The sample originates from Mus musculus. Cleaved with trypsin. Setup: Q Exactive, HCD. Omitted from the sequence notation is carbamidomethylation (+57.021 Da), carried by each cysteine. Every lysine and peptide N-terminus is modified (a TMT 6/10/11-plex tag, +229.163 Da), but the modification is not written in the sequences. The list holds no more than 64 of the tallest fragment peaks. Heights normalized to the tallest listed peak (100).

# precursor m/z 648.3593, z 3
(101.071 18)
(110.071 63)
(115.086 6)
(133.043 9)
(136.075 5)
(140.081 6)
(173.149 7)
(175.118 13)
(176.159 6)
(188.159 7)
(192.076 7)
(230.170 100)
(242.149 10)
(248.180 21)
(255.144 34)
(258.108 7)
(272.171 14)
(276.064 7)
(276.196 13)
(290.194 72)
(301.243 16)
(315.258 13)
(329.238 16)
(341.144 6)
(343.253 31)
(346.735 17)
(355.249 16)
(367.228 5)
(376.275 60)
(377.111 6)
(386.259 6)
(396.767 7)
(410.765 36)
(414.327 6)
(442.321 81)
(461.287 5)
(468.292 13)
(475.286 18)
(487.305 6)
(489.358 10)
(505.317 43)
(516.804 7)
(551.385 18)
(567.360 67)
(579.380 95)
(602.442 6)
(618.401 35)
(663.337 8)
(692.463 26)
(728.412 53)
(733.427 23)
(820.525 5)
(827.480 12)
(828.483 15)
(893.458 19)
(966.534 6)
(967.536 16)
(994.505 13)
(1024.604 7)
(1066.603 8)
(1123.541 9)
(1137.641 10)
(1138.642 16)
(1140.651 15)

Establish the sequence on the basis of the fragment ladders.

The precursor's neutral mass is 1942.056 Da, given m/z 648.3593 and charge 3+.

From a start of water plus a proton (19.018), the y ions read from the C-terminal end:
y1 376.275: +357.257 = K(+229.16)
y2 505.317: +129.042 = E
y3 618.401: +113.084 = L/I
y4 733.427: +115.026 = D
y5 893.458: +160.031 = C(+57.02)
y6 994.505: +101.047 = T
y7 1123.541: +129.036 = E
Mass difference, last y ion to MH+: 819.52 = a gap that this step does not resolve

With a proton (1.007) as the starting point, the b ladder from the N-terminus reads:
b1 343.253: +342.246 = L/I with the terminal +229.16
b2 442.321: +99.068 = V
b3 579.380: +137.059 = H
b4 692.463: +113.083 = L/I
b5 820.525: +128.062 = Q

This spectrum was matched to IVHLQETCDLEK, which has a computed mass of 1942.060 Da. These steps cannot tell L from I.

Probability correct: 99%
Explained peaks: 230.17 [tag ion], 579.38 [b3], 442.32 [b2], 290.19 [b3 2+], 110.07 [immonium H], 376.28 [y1], 505.32 [y2], 410.77 [b5 2+], 618.40 [y3], 343.25 [b1], 692.46 [b4], 733.43 [y4], 893.46 [y5], 101.07 [immonium Q], 551.39 [a3], 475.29 [b6 2+], 346.74 [b4 2+], 994.51 [y6], 315.26 [a1], 242.15 [int. LQ], 133.04 [immonium C(cam)], 1123.54 [y7], 663.34 [b9 2+], 276.06 [int. CD], 258.11 [int. QE], 516.80 [b7-H2O 2+], 487.31 [y2-H2O], 414.33 [a2], 377.11 [int. TCD], 820.53 [b5]
Likely interfering peptide: VGGGIDVPVPR [z=2] - 175.12 [y1], 272.17 [y2], 386.26 [b2], 468.29 [y4], 567.36 [y5], 728.41 [b6], 827.48 [b7], 966.53 [y10]